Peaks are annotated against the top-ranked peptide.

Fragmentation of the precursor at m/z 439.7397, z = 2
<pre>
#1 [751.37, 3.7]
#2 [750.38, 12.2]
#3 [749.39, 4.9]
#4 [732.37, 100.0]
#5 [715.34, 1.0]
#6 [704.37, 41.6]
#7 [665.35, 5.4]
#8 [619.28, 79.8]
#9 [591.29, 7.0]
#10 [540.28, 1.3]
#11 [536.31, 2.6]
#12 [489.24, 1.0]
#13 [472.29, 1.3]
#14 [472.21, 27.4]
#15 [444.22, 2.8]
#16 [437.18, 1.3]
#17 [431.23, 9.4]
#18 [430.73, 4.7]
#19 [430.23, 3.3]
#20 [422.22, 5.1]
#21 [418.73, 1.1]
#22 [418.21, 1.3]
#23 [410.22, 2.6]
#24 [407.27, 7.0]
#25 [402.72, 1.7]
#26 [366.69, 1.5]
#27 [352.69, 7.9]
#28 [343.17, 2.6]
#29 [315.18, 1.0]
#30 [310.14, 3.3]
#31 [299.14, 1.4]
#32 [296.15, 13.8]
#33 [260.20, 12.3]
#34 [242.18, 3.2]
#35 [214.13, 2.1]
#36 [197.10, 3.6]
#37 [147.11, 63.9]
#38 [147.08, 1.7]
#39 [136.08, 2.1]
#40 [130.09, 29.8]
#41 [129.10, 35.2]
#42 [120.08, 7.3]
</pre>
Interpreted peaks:
* 147.11 = y1 +K
* 260.20 = y2 +L
* 407.27 = y3 +F
* 536.31 = y4 +E
* 665.35 = y5 +E
* 214.13 = b2 +GR
* 343.17 = b3 +E
* 472.21 = b4 +E
* 619.28 = b5 +F
* 310.14 = b5²⁺
* 732.37 = b6 +L
* 366.69 = b6²⁺
* 129.10 = y1-H2O
* 130.09 = y1-NH3
* 242.18 = y2-H2O
* 402.72 = y6-NH3²⁺
* 197.10 = b2-NH3
* 715.34 = b6-NH3
* 315.18 = a3
* 444.22 = a4
* 591.29 = a5
* 704.37 = a6
* 430.73 = p-H2O²⁺
* 431.23 = p-NH3²⁺
* 120.08 = Imm-F
Sequence: GREEFLK 0.98
Modifications: none
Molecular formula: C39H63N11O12
Calculated monoisotopic mass: 877.4658 Da
Mass error: -1.0 ppm
Share of listed intensity explained: 87%
Bonds covered: 5 of 6

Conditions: Experimental condition: run type: standard. Ions fragmented via HCD. The peptides are synthetic standards.